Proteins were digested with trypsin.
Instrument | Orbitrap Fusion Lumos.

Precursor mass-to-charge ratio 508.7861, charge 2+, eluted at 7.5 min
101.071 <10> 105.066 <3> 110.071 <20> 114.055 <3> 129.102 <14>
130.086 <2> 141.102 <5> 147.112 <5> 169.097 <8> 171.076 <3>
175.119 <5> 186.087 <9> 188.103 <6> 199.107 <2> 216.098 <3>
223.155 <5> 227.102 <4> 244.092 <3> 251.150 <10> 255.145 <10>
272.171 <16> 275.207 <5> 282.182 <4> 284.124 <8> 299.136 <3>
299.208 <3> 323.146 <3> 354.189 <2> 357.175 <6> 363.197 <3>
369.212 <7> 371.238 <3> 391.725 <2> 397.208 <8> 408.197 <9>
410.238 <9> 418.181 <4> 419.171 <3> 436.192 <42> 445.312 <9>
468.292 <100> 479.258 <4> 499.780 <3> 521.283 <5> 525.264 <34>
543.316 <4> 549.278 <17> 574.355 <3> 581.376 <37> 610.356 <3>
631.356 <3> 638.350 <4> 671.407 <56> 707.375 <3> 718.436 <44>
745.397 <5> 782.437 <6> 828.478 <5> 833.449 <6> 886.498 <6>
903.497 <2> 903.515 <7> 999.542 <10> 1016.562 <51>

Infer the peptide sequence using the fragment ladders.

Precursor: m/z 508.7861; charge: 2+; neutral mass: 1015.558 Da.

Series: y; read from: C-terminus; start: water plus a proton (19.018):
y1 175.119: +156.101 = R
y2 272.171: +97.052 = P
y3 371.238: +99.067 = V
y4 468.292: +97.054 = P
y5 581.376: +113.084 = L/I
y6 718.436: +137.060 = H
y8 903.515: +185.079 = a gap consistent with A + N, or G + Q
Final y -> MH+: 113.05 = A with the terminal +42.01

The b-ion series, read from the N-terminus, with a start of 1.007 (one proton):
b1 114.055: +113.048 = A with the terminal +42.01
b2 171.076: +57.021 = G
b3 299.136: +128.060 = Q
b4 436.192: +137.056 = H
b5 549.278: +113.086 = L/I
b7 745.397: +196.119 = a gap consistent with P + V
From the last b ion to the whole peptide (MH+, less water): 253.16 = a gap consistent with P + R

The peptide comes out as (ac)-AGQHLPVPR, calculated mass 1015.556 Da. Telling L from I takes more than these masses.

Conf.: confident
Fragment assignments:
101.071,Q immonium
110.071,H immonium
114.055,b(1)
171.076,b(2)
175.119,y(1)
186.087,int. GQ
223.155,int. HL-28
251.150,int. HL
255.145,y(2)-17
272.171,y(2)
299.136,b(3)
323.146,int. GQH
371.238,y(3)
408.197,a(4)
418.181,b(4)-18
419.171,b(4)-17
436.192,b(4)
468.292,y(4)
499.780,prec-18^2+
521.283,a(5)
549.278,b(5)
581.376,y(5)
718.436,y(6)
745.397,b(7)
903.515,y(8)
1016.562,prec